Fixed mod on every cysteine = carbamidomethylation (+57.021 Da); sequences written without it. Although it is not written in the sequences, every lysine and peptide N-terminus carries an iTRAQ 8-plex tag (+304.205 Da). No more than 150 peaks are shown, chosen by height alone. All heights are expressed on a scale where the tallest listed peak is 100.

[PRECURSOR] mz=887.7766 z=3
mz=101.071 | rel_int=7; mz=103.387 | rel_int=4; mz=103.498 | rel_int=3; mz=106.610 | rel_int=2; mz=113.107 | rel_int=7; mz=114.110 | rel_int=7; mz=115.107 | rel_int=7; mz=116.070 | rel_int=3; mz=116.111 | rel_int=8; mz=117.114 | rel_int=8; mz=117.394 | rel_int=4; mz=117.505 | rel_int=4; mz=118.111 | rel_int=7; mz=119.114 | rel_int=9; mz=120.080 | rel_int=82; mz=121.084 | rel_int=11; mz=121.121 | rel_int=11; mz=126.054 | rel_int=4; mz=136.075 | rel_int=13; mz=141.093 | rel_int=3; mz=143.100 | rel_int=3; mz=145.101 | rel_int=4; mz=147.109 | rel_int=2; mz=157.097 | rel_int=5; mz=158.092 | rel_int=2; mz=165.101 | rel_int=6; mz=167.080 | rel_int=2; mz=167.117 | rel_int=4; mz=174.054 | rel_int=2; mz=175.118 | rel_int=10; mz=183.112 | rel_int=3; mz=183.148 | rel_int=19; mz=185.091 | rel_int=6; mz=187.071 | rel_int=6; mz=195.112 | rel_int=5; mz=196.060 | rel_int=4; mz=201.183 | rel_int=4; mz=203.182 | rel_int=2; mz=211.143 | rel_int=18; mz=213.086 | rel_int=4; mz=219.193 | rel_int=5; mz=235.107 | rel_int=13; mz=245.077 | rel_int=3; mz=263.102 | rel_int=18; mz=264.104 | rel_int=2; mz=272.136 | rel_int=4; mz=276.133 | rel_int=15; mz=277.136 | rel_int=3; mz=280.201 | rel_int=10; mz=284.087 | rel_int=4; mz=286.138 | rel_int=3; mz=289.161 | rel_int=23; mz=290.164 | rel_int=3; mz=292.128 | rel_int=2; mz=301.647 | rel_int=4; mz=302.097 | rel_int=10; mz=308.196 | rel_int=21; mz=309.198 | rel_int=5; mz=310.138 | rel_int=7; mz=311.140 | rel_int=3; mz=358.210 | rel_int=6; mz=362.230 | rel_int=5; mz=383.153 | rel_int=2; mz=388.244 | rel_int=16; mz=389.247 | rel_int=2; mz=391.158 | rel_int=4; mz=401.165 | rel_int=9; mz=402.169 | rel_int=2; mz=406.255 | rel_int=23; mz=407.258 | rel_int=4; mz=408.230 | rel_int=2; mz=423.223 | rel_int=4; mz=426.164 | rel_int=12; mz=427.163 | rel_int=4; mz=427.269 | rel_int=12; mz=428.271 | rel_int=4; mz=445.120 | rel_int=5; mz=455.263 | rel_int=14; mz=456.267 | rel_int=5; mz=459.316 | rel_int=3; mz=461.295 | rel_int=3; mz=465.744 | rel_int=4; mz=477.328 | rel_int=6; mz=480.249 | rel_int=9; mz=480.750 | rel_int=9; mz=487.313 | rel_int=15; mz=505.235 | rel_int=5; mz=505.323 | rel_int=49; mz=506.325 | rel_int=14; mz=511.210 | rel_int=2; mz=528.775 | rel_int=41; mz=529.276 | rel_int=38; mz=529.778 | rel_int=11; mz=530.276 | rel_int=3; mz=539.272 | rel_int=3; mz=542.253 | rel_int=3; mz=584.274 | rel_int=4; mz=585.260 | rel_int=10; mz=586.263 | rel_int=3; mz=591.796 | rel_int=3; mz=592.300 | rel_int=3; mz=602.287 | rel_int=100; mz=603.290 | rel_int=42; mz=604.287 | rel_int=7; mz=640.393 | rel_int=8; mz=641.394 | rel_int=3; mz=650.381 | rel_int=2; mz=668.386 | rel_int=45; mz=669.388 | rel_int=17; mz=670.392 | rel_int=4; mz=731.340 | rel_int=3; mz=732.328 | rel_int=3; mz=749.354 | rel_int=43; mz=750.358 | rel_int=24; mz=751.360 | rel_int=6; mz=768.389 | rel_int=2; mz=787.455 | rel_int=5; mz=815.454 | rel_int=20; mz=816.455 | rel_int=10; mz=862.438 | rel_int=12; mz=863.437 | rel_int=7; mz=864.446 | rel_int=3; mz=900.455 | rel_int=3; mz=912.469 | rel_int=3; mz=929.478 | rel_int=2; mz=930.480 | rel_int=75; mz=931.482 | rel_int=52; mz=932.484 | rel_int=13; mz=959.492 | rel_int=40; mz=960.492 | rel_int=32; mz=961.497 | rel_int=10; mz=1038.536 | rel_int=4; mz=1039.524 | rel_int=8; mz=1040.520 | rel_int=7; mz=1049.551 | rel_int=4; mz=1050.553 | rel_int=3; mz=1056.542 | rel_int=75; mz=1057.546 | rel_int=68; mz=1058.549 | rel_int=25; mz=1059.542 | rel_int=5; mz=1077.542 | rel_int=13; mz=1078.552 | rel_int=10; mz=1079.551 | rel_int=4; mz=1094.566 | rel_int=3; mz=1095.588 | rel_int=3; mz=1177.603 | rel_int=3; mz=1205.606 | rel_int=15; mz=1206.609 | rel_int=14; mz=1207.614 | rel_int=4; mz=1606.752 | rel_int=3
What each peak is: 175.118: y1; 289.161: y2; 505.235: y4; 602.287: y5; 301.647: y5²⁺; 749.354: y6; 862.438: y7; 959.492: y8; 480.249: y8²⁺; 1056.542: y9; 528.775: y9²⁺; 406.255: b1; 505.323: b2; 668.386: b3; 815.454: b4; 930.480: b5; 1077.542: b6; 1205.606: b7; 158.092: y1-NH3; 272.136: y2-NH3; 584.274: y5-H2O; 585.260: y5-NH3; 731.340: y6-H2O; 732.328: y6-NH3; 1038.536: y9-H2O; 1039.524: y9-NH3; 487.313: b2-H2O; 650.381: b3-H2O; 912.469: b5-H2O; 477.328: a2; 640.393: a3; 787.455: a4; 1049.551: a6; 1177.603: a7; 157.097: internal VG; 167.080: internal PS-H2O; 167.117: internal PP-CO; 183.148: internal PL-CO; 185.091: internal PS; 187.071: internal GE; 195.112: internal PP; 211.143: internal PL; 213.086: internal DP; 235.107: internal FD-CO; 245.077: internal ED; 263.102: internal FD; 276.133: internal FQ; 284.087: internal GED-H2O; 286.138: internal VGE; 302.097: internal GED; 308.196: internal PPL; 310.138: internal DPP; 311.140: internal YF; 358.210: internal PLF; 391.158: internal DFQ; 401.165: internal VGED; 423.223: internal DPPL; 426.164: internal YFD; 455.263: internal PPLF; 101.071: imm. Q; 136.075: imm. Y; 113.107: tag reporter; 114.110: tag reporter; 115.107: tag reporter; 116.111: tag reporter; 117.114: tag reporter; 118.111: tag reporter; 119.114: tag reporter; 121.121: tag reporter; 264.104: internal FD+i; 277.136: internal FQ+i; 290.164: y2+i; 309.198: internal PPL+i; 402.169: internal VGED+i; 407.258: b1+i; 427.163: internal YFD+i; 456.267: internal PPLF+i; 480.750: y8²⁺+i; 506.325: b2+i; 529.276: y9²⁺+i; 529.778: y9²⁺+2i; 530.276: y9²⁺+3i; 586.263: y5-NH3+i; 603.290: y5+i; 604.287: y5+2i; 641.394: a3+i; 669.388: b3+i; 670.392: b3+2i; 750.358: y6+i; 751.360: y6+2i; 816.455: b4+i; 863.437: y7+i; 864.446: y7+2i; 931.482: b5+i; 932.484: b5+2i; 960.492: y8+i; 961.497: y8+2i; 1040.520: y9-NH3+i; 1050.553: a6+i; 1057.546: y9+i; 1058.549: y9+2i; 1059.542: y9+3i; 1078.552: b6+i; 1079.551: b6+2i; 1206.609: b7+i; 1207.614: b7+2i
Likeliest peptide: TVYFDFQVGEDPPLFPSENR
Confidence: almost certain, 99%
Modifications: only the fixed ones
Elemental formula: C116[13C]7H177N28[15N]O37
Error: +0.5 ppm
Share of listed intensity explained: 85%
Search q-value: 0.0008
Protein match: Transmembrane emp24 domain-containing protein 7 (Tmed7, D3ZTX0)
Measured neutral mass: 2660.308 Da
Order not shown by the fragments: V8-D11, S17-E18

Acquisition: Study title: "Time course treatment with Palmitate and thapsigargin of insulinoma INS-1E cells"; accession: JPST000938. The sample is from Rattus rattus. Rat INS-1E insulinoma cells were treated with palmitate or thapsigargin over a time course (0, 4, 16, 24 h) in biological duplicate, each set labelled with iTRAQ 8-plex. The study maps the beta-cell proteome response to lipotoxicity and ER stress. The sample: material: INS-1E insulinoma cells; strain: INS-1E. The protein sample was treated with trypsin for digestion. Run on LTQ Orbitrap Velos, fragmented with HCD.